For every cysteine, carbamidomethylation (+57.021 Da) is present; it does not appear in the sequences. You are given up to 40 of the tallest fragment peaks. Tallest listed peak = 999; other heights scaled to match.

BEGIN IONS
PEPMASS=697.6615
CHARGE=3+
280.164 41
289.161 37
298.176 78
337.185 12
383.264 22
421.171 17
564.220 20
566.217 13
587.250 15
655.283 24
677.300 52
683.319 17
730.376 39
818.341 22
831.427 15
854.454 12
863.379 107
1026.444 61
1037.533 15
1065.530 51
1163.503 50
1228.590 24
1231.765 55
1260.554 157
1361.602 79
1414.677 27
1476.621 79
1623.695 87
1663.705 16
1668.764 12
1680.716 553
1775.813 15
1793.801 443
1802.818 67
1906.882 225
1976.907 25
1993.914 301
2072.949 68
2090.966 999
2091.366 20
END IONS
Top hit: PSILGFDTPHYWLCDNR
Est. probability: 0.99
Molecular formula: C95H135N25O27S
Calculated mass: 2089.9680 Da
Bonds covered: 14 of 16
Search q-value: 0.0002
Source protein: Lysine-specific demethylase 3A (Kdm3a, Q6PCM1)
Protein positions: 934-950
Organism: Mus musculus
Neutral mass: 2089.963 Da
Order taken from the database: C14-D15, N16-R17
Ions assigned:
- b(3)-H2O+, 280.16
- y(2)+, 289.16
- b(3)+, 298.18
- internal GFDT, 421.17
- y(4)+, 564.22
- y(5)+, 677.30
- b(7)+, 730.38
- b(8)+, 831.43
- y(6)+, 863.38
- y(7)+, 1026.44
- a(10)+, 1037.53
- b(10)+, 1065.53
- y(8)+, 1163.50
- b(11)+, 1228.59
- y(9)+, 1260.55
- y(10)+, 1361.60
- b(12)+, 1414.68
- y(11)+, 1476.62
- y(12)+, 1623.70
- y(13)+, 1680.72
- y(14)+, 1793.80
- b(15)+, 1802.82
- y(15)+, 1906.88
- y(16)+, 1993.91
- precursor+, 2090.97

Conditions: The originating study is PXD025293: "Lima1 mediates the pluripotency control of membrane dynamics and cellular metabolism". This sample is of Mus musculus origin. Sample conditions: treatment: proximity-dependent biotinylation of Lima1 interactors; extract: anti-biotin antibody enrichment of biotinylated peptides. The protease used was trypsin. MS/MS acquired on timsTOF Pro. The software merged each recognised isotope cluster into one peak at charge 1.